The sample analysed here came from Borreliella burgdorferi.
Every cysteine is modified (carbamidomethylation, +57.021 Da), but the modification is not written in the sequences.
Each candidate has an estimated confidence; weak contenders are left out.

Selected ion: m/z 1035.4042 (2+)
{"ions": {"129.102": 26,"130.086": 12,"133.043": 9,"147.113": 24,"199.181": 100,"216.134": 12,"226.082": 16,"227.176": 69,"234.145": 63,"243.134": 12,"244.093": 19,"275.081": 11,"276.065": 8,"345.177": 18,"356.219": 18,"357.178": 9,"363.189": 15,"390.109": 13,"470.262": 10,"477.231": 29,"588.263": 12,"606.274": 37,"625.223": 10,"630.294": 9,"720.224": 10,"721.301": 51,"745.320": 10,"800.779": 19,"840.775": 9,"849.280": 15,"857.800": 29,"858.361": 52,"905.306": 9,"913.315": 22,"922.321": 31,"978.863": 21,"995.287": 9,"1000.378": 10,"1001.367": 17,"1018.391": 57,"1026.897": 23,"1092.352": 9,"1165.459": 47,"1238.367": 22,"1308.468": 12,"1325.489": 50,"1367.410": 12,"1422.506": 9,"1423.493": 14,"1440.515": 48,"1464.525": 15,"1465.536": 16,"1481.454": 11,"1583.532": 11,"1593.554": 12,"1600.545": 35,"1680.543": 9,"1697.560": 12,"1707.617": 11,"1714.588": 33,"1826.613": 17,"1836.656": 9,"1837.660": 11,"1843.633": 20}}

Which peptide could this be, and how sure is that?
LLENCDCFCHDENESK
How sure: 0.99

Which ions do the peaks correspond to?
a2 at 199.181 | b2 at 227.176 | y2 at 234.145 | y8 at 1018.391 | y7 at 858.361 | y6 at 721.301 | y10 at 1325.489 | y11 at 1440.515 | y9 at 1165.459 | y5 at 606.274 | y12 at 1600.545 | y13 at 1714.588 | y14^2 at 922.321 | y4 at 477.231 | y13^2 at 857.800 | y1-H2O at 129.102 | y1 at 147.113 | prec-NH3^2 at 1026.897 | y14-H2O^2 at 913.315 | y15^2 at 978.863 | y14 at 1843.633 | y12^2 at 800.779 | int EN at 244.093 | y3-H2O at 345.177 | b3 at 356.219 | y8-NH3 at 1001.367 | y14-NH3 at 1826.613 | b11+i at 1465.536 | int EN-H2O at 226.082 | y13-NH3^2 at 849.280 | b11 at 1464.525 | y3 at 363.189 | y11-NH3 at 1423.493 | int NCD at 390.109 | y13-NH3 at 1697.560 | y5-H2O at 588.263 | y10-NH3 at 1308.468 | int LE at 243.134 | y2-H2O at 216.134 | y1-NH3 at 130.086 | b14+i at 1837.660 | y12-NH3 at 1583.532 | b13 at 1707.617 | int NC at 275.081 | b4 at 470.262 | b6 at 745.320 | y8-H2O at 1000.378 | y11-H2O at 1422.506 | imm C(cam) at 133.043 | b5 at 630.294 | int LEN at 357.178 | b14 at 1836.656 | int CD at 276.065

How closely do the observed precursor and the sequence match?
The deviation from the calculated m/z of 1035.4035 is +0.7 ppm.